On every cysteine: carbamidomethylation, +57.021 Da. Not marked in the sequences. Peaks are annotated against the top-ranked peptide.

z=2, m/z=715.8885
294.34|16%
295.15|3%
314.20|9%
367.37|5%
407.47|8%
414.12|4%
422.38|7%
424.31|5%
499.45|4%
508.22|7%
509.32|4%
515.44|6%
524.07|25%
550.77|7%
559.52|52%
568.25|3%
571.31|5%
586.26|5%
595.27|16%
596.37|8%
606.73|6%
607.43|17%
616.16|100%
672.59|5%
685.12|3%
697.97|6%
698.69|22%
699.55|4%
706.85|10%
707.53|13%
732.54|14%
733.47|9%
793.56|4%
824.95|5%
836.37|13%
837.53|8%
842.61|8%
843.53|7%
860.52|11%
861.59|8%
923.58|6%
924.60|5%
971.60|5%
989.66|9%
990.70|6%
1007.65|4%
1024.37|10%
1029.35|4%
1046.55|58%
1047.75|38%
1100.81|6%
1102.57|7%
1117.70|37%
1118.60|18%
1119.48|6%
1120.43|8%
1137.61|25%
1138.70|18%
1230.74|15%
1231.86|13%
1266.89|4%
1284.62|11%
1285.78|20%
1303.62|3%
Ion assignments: {"y11++": 616.16, "y9": 1046.55, "y10++": 559.52, "y9 13C": 1047.75, "y10": 1117.70, "y9++": 524.07, "b11": 1137.61, "b11 13C": 1138.70, "y10 13C": 1118.60, "y2": 294.34, "y5": 595.27, "y11": 1230.74, "y6": 732.54, "b8": 836.37, "y11 13C": 1231.86, "y7": 860.52, "b12": 1284.62, "prec-H2O++": 706.85, "b10": 1024.37, "y8": 989.66, "b3": 314.20, "y6 13C": 733.47, "y3": 407.47, "b8 13C": 837.53, "y7 13C": 861.59, "y7-H2O": 842.61, "y4": 508.22, "y8 13C": 990.70, "b9": 923.58, "y8-H2O": 971.60, "b4-H2O": 367.37, "y12++": 672.59, "b6": 571.31, "b5-H2O": 424.31}
Possible sequences:
  SIIAGEQHSTIFK: 99%
Matched intensity: 75% | Bonds covered: 12 of 12 | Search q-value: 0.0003 | Protein: Sugar ABC transporter substrate-binding protein (HB770_18390, A0A1Q8HEJ1) | Position in protein: 274-286 | Observed mass: 1429.762 Da | Residues whose order the peaks leave open: none

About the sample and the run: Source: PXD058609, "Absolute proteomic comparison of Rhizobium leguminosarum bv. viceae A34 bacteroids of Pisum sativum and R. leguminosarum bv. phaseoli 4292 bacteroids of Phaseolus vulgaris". Experimental condition: material: root nodule bacteroids. Peptides were produced with trypsin as the protease. Note that the data were acquired on LTQ Orbitrap with CID fragmentation. Fragment m/z values are accurate only to about 0.5.